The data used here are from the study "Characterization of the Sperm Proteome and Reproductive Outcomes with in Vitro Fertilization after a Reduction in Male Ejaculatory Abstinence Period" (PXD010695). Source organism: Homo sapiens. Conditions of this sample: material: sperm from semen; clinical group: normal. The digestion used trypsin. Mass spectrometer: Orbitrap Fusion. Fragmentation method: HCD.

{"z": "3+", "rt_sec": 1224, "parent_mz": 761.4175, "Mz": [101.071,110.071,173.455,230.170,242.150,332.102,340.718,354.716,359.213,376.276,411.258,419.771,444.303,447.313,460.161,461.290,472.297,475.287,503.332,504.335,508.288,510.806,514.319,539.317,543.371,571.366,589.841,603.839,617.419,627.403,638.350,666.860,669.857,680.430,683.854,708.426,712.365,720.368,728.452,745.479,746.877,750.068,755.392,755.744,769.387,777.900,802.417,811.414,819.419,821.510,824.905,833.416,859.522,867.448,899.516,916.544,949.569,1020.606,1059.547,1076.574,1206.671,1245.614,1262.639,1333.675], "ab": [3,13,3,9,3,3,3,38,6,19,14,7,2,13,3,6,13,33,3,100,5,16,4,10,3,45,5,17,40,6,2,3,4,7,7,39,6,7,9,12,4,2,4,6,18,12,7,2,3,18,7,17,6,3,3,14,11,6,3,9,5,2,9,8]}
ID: (tmt)-EIVHIQAGQ(deam)C(cam)GNQIGAK(tmt)
Probability correct: 50%
Alternatives: (tmt)-EIVHLQAGQ(deam)C(cam)GNQIGAK(tmt) (50%)
Mass alone cannot separate the I and L versions.
Neutral mass: 2281.231 Da
Interpreted peaks, taking the likeliest candidate: imm. Q 101.071, imm. H 110.071, cleaved tag 230.170, internal-IQ 242.150, internal-C(cam)GN 332.102, b4++ 354.716, b1 359.213, y1 376.276, b5++ 411.258, a2 444.303, y2 447.313, internal-C(cam)GNQ 460.161, b2 472.297, b6++ 475.287, y3 504.335, b7++ 510.806, b8++ 539.317, a3 543.371, b3 571.366, b9++ 603.839, y4 617.419, a4 680.430, b10++ 683.854, b4 708.426, b11++ 712.365, y5-NH3 728.452, y5 745.479, p-NH3+++ 755.744, b12++ 769.387, b5 821.510, b13-NH3++ 824.905, b13++ 833.416, y6 859.522, y7-NH3 899.516, y7 916.544, b6 949.569, b7 1020.606, y8-NH3 1059.547, y8 1076.574, b9 1206.671, y10-NH3 1245.614, y10 1262.639, y11 1333.675